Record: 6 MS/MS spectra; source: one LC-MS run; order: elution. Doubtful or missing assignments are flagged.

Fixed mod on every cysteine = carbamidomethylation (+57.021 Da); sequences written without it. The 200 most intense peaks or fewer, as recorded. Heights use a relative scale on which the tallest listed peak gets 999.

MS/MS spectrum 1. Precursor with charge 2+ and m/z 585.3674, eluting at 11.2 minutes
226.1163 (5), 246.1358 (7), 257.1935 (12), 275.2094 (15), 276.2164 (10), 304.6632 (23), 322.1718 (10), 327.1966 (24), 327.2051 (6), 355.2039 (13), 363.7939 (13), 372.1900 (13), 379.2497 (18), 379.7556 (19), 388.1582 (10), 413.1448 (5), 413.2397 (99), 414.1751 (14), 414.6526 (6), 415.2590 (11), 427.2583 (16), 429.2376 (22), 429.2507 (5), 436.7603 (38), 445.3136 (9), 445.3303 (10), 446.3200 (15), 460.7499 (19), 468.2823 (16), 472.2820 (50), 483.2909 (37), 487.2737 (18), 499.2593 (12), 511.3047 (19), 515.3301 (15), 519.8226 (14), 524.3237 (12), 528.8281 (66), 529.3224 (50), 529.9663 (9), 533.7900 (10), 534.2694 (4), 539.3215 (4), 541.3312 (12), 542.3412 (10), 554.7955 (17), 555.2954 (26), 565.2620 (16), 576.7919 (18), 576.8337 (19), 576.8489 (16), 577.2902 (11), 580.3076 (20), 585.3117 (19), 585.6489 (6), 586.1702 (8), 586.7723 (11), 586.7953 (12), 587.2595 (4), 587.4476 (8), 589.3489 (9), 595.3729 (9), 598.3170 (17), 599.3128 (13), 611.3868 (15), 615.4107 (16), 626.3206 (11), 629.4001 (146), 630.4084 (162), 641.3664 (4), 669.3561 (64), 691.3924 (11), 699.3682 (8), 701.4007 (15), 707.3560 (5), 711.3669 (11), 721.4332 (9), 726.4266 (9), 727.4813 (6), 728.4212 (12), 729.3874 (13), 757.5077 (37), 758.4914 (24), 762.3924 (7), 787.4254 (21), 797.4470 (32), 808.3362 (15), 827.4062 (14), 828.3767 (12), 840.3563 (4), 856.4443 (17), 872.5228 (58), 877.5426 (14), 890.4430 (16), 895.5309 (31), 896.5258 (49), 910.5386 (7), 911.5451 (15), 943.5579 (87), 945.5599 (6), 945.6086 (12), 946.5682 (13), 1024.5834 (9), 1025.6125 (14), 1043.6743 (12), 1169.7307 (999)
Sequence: LLADKPSAVKK
How sure: confident
Peak annotations:
  275.2094 y2
  379.2497 y7++
  413.2397 b4
  436.7603 y8++
  445.3136 y4
  472.2820 y9++
  483.2909 internal PSAVK
  519.8226 y10-H2O++
  528.8281 y10++
  541.3312 b5
  576.8489 precursor-NH3++
  611.3868 y6-H2O
  629.4001 y6
  757.5077 y7
  872.5228 y8
  895.5309 b9
  943.5579 y9
  1169.7307 precursor

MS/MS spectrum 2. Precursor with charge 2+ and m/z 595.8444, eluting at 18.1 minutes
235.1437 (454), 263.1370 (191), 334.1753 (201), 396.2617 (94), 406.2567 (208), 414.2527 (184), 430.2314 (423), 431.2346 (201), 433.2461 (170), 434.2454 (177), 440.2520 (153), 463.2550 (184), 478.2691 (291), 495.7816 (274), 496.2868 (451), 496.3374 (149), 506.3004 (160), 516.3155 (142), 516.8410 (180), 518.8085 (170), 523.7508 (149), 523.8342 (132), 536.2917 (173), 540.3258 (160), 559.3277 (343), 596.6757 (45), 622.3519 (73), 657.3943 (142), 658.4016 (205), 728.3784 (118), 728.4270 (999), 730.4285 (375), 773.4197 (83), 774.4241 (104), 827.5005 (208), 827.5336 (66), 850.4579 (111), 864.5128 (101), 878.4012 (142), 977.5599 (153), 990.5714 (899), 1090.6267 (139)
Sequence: TVYVAVKPDAK
How sure: confident
Peak annotations:
  334.1753 internal YVA
  396.2617 internal AVKP
  414.2527 y8++
  430.2314 y4
  431.2346 y4 isotope
  433.2461 internal VYVA
  440.2520 internal VKPD
  463.2550 b4
  478.2691 b9-H2O++
  495.7816 y9++
  657.3943 y6
  728.4270 y7
  827.5005 y8
  990.5714 y9

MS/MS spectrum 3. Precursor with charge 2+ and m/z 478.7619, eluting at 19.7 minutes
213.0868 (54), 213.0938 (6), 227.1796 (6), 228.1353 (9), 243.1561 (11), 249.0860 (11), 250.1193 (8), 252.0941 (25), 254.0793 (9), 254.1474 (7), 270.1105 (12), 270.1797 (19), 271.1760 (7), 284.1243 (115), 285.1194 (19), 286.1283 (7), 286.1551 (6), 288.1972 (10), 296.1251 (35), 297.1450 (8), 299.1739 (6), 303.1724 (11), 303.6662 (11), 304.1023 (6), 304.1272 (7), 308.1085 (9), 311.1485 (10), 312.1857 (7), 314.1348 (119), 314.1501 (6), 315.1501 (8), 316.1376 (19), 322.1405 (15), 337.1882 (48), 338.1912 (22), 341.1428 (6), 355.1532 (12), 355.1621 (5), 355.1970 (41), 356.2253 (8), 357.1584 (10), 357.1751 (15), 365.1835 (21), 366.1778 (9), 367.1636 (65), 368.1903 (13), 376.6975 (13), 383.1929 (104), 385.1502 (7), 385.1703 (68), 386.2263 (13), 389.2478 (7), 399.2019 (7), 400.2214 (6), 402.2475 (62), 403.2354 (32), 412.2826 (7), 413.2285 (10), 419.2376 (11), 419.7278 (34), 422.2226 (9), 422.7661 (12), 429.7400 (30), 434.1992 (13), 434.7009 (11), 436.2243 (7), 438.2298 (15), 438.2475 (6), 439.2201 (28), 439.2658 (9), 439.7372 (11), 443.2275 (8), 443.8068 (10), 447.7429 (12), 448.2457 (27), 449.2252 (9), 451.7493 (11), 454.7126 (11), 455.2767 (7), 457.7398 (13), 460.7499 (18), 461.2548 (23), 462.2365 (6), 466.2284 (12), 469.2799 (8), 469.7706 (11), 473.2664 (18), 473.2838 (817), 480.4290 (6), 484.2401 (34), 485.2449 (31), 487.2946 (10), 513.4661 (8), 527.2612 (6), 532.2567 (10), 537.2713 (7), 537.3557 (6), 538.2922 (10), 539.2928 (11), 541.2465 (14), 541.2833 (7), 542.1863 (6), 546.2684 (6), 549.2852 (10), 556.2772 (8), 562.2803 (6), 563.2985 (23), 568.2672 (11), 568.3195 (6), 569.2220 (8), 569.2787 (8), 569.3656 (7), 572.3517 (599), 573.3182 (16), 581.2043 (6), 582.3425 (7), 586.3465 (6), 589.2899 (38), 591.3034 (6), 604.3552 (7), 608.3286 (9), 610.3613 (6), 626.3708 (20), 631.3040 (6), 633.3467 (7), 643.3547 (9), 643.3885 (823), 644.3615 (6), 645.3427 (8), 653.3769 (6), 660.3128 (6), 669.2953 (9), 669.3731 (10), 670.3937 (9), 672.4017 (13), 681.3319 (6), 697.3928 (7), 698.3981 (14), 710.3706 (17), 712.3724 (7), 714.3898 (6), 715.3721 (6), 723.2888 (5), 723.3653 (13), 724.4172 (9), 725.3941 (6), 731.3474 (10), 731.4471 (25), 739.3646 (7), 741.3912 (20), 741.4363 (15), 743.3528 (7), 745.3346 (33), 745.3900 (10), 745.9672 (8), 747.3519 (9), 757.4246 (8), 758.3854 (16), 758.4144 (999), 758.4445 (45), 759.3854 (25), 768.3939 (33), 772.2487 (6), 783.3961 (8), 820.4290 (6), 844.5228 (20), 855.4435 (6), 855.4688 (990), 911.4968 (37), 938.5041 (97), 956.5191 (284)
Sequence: TPDAVANLR
How sure: confident
Peak annotations:
  213.0868 internal PD
  228.1353 internal NL
  271.1760 y2-NH3
  284.1243 internal PDA
  296.1251 b3-H2O
  299.1739 internal ANL
  314.1348 b3
  357.1751 a4
  367.1636 b4-H2O
  383.1929 internal PDAV
  385.1703 b4
  402.2475 y3
  419.7278 y8-NH3++
  466.2284 b5-H2O
  473.2838 y4
  484.2401 b5
  537.2713 b6-H2O
  572.3517 y5
  643.3885 y6
  741.3912 y7-NH3
  758.4144 y7
  855.4688 y8
  956.5191 precursor

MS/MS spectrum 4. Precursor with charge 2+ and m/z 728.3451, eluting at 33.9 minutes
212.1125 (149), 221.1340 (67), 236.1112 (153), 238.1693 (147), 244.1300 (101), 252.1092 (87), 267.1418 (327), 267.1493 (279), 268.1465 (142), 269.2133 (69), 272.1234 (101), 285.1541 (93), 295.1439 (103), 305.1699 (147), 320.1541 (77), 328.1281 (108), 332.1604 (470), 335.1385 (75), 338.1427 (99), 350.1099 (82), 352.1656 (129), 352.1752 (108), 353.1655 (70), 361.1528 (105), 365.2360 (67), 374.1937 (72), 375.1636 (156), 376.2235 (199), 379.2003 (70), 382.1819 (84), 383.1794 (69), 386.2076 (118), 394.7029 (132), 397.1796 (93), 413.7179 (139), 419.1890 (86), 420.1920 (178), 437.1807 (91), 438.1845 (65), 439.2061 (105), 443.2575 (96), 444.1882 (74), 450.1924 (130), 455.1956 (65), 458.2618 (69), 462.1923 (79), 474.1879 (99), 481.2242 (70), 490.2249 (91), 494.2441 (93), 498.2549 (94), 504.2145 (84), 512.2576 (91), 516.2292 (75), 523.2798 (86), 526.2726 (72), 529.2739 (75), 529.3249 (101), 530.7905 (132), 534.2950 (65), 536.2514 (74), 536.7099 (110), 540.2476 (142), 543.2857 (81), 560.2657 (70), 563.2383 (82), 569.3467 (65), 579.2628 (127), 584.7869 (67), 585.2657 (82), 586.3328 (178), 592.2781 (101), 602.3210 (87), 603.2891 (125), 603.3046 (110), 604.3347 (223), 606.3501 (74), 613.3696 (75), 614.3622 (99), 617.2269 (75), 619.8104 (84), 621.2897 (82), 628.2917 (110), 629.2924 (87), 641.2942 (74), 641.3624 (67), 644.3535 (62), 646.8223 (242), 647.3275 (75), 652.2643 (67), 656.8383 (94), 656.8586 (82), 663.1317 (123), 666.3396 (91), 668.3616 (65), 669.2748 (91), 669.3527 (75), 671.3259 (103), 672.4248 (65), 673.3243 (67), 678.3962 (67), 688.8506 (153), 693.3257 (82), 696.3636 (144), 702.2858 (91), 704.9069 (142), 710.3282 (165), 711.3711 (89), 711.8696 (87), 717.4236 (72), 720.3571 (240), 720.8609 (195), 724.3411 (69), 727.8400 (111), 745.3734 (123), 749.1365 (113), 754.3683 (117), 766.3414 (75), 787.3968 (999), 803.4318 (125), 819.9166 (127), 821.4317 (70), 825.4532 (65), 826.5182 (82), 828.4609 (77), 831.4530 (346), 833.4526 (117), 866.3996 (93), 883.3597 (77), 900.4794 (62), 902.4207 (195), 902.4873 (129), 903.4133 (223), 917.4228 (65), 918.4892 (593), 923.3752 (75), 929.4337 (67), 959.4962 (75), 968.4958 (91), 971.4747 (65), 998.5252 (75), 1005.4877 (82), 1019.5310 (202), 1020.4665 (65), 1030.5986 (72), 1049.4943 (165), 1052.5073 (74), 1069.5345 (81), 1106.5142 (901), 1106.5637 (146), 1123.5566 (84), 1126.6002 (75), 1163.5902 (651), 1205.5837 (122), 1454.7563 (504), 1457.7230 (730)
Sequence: YSVGFDPVTEADR
How sure: confident
Peak annotations:
  244.1300 internal SVG
  332.1604 b3-H2O
  490.2249 y4
  498.2549 internal PVTEA
  536.2514 b5-H2O
  603.2891 y11++
  641.2942 a6
  646.8223 y12++
  647.3275 y12++ isotope
  669.2748 b6
  673.3243 y6-NH3
  766.3414 b7
  787.3968 y7
  902.4207 y8
  1049.4943 y9
  1106.5142 y10
  1205.5837 y11

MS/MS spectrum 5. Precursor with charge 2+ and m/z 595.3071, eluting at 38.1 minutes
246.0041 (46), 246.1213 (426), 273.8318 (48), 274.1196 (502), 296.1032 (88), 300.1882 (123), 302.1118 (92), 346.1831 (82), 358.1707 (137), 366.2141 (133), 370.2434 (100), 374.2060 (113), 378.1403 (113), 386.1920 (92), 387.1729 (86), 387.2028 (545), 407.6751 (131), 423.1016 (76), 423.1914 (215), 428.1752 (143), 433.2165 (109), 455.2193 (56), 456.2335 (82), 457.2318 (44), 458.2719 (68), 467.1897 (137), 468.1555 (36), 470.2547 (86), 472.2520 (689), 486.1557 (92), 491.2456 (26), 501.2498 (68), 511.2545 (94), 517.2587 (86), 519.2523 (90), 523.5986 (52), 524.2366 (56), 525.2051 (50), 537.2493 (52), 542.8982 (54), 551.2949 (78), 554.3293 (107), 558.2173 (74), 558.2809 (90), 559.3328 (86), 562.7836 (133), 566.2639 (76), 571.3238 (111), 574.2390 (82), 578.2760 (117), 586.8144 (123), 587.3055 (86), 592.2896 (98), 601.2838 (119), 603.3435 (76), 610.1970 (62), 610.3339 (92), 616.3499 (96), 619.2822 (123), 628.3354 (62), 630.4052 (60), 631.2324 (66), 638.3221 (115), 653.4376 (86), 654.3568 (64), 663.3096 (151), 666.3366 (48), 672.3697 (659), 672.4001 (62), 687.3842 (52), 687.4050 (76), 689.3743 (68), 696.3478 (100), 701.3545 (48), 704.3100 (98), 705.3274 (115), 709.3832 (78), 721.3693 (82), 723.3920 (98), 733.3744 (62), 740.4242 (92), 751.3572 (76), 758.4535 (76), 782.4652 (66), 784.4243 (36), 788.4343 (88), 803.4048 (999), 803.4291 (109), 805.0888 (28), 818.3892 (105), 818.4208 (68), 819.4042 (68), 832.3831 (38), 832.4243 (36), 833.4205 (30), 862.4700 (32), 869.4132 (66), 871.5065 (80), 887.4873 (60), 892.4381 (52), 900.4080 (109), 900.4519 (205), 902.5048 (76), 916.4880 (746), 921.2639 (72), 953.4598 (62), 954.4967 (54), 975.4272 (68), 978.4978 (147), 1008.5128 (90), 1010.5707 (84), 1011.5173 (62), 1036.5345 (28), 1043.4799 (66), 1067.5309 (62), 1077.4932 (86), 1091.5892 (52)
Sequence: SWIMTVPEAR
How sure: confident
Peak annotations:
  246.1213 a2
  274.1196 b2
  358.1707 y3-NH3
  387.2028 b3
  455.2193 y4-NH3
  472.2520 y4
  571.3238 y5
  601.2838 b5-H2O
  619.2822 b5
  654.3568 y6-H2O
  672.3697 y6
  803.4048 y7
  916.4880 y8

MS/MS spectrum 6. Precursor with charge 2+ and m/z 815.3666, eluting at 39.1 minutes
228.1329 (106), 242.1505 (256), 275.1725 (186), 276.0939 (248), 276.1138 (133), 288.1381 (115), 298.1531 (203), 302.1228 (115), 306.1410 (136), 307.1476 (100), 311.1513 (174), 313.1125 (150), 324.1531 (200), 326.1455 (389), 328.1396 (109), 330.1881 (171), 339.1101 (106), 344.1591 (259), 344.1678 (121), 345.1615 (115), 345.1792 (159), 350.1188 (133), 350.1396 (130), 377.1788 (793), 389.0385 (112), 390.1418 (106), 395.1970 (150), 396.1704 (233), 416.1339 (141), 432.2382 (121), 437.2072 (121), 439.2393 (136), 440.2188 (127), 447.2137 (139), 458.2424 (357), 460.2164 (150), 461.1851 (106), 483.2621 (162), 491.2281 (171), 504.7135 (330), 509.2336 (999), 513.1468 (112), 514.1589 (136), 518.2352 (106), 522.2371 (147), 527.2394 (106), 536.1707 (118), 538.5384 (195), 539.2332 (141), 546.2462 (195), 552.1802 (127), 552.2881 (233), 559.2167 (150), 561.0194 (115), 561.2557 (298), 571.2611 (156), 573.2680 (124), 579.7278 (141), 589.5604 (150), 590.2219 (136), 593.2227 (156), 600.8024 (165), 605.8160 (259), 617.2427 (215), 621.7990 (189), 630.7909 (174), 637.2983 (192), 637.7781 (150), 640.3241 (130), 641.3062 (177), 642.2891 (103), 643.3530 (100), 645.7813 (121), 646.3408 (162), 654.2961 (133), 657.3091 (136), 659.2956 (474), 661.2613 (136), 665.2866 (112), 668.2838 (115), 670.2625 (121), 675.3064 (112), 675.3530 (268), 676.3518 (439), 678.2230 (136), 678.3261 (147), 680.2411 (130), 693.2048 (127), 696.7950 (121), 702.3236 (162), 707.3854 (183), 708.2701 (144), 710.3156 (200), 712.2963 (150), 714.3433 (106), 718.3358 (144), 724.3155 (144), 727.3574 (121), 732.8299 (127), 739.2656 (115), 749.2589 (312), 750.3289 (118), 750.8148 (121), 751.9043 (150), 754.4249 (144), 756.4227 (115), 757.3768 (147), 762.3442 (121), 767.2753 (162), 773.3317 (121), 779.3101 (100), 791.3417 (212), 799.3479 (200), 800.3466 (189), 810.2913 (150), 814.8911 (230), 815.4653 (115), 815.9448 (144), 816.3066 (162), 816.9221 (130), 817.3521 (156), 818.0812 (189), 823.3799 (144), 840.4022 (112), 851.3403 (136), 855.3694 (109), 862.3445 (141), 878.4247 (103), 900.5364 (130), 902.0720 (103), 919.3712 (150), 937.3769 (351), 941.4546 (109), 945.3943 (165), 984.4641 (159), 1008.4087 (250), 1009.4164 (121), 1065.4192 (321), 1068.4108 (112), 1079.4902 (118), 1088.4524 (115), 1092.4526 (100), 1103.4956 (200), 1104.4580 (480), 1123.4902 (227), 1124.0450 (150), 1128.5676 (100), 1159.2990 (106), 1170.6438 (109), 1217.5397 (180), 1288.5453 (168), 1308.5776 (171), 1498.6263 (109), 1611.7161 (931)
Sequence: IQSGADSMM[Oxidation]ALNAGTF
How sure: leaning
Other candidates: IQSGADSM[Oxidation]MALNAGTF - doubtful
The site of the modification is ambiguous.
Peak annotations under the best match:
  242.1505 b2
  306.1410 y3-H2O
  324.1531 y3
  350.1188 internal MM[Oxidation]A
  377.1788 y4-H2O
  395.1970 y4
  440.2188 b5-NH3
  491.2281 y5-H2O
  509.2336 y5
  659.2956 b7
  675.3530 y7-H2O
  823.3799 y8-NH3
  840.4022 y8
  919.3712 b9-H2O
  937.3769 b9
  1008.4087 b10
  1009.4164 b10 isotope
  1103.4956 b11-H2O
  1104.4580 b11-NH3
  1217.5397 b12-H2O
  1288.5453 b13-H2O
  1498.6263 y15-H2O

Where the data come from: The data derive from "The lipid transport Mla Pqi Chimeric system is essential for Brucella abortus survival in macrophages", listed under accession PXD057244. Sample: Brucella abortus. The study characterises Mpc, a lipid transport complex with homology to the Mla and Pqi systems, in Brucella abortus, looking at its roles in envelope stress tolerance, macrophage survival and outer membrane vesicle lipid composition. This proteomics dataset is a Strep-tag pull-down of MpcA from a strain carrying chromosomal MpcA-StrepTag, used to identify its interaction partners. Conditions of this sample: material: cell lysate; extract: Strep-tag affinity pull-down of MpcA (MagStrep XT beads). Proteolysis: trypsin. What were the spectra measured on? timsTOF Pro.